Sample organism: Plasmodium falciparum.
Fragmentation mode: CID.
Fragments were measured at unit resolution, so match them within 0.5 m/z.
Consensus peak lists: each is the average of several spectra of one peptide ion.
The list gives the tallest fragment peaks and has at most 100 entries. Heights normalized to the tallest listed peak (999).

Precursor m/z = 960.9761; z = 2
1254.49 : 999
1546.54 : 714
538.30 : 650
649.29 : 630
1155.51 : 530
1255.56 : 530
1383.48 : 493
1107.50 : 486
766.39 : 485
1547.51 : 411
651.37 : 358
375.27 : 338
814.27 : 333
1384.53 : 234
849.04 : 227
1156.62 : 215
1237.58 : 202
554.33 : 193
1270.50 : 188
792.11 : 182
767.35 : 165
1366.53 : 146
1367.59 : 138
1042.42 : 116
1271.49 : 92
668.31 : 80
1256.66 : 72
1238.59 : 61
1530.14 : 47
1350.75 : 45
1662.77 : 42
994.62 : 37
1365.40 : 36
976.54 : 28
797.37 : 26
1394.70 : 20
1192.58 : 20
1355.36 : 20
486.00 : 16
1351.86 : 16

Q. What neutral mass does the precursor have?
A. Mass (neutral) 1919.938 Da, computed as (m/z − 1.00728) × 2.

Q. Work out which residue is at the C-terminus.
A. K, that is, lysine.

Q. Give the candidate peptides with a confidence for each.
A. Q(-17.03)INNTIFNNLDLYNNK
Conf.: very high

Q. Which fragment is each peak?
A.
y3 375.27
y4 538.30
y5 651.37
y6 766.39
y9 1107.50
y10 1254.49
y13^2+ 792.11
y14^2+ 849.04
b7 814.27
b9 1042.42
b10 1155.51
b11 1270.50
b12 1383.48
b13 1546.54
y8-NH3 976.54
y10-NH3 1237.58
y11-NH3 1350.75
b6-H2O 649.29
b7-NH3 797.37
b12-H2O 1365.40
b12-NH3 1366.53
b5 or y9^2+ 554.33
y6 M+1 767.35
b10 M+1 1156.62
y10-NH3 M+1 1238.59
y10 M+1 1255.56
b11 M+1 1271.49
y11-NH3 M+1 1351.86
b12 M+1 1384.53
b13 M+1 1547.51

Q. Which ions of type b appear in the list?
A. b7, b9, b10, b11, b12 and b13.

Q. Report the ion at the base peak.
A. m/z 1254.49 corresponds to y10, i.e. the last 10 residues (FNNLDLYNNK), charge 1+.

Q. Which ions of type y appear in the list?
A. y3, y4, y5, y6, y9, y10, y13 and y14.

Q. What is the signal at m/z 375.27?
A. At m/z 375.27: y3, corresponding to the last 3 residues (NNK), charge 1+.